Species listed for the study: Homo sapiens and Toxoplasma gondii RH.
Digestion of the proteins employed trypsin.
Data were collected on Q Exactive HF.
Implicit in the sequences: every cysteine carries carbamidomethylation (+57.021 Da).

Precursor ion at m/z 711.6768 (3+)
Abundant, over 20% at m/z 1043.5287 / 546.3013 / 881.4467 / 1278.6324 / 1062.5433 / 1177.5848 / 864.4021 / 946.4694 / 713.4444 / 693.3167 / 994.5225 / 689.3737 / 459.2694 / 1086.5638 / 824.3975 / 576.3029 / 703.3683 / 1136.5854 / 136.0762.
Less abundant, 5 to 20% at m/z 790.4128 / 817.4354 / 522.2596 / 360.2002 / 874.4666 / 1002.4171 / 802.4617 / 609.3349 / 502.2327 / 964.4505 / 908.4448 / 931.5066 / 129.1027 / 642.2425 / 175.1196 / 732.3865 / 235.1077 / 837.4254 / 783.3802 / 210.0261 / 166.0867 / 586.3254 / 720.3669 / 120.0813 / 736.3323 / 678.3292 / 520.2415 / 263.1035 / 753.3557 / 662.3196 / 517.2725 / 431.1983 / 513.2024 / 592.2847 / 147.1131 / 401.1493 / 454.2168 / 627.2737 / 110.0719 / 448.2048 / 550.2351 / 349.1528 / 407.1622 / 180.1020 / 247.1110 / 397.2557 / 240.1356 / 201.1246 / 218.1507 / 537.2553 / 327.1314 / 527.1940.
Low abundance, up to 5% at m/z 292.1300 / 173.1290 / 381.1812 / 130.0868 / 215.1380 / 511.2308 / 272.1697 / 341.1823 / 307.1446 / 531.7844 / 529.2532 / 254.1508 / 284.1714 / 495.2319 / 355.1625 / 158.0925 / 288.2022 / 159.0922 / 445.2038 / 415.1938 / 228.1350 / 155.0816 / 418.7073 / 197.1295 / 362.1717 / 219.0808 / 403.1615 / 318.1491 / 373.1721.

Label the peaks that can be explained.
  147.1131 y1
  218.1507 y2
  448.2048 y4
  576.3029 y5
  689.3737 y6
  802.4617 y7
  931.5066 y8
  1062.5433 y9
  531.7844 y9++
  1177.5848 y10
  1278.6324 y11
  783.3802 y14++
  908.4448 y16++
  247.1110 b2
  318.1491 b3
  129.1027 y1-H2O
  130.0868 y1-NH3
  201.1246 y2-NH3
  254.1508 b3-CH4SO
  341.1823 b4-CH4SO
  550.2351 b5-H2O
  136.0762 immonium Y

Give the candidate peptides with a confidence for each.
VM[+15.9949]ASYSSITDMELIKDDAK [firm]

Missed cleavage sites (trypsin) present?
1: after K15.

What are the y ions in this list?
y1, y2, y4, y5, y6, y7, y8, y9, y10, y11, y14 and y16.

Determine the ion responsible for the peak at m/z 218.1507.
The ion observed at m/z 218.1507 is y2. It represents the last 2 residues (AK), charge 1+.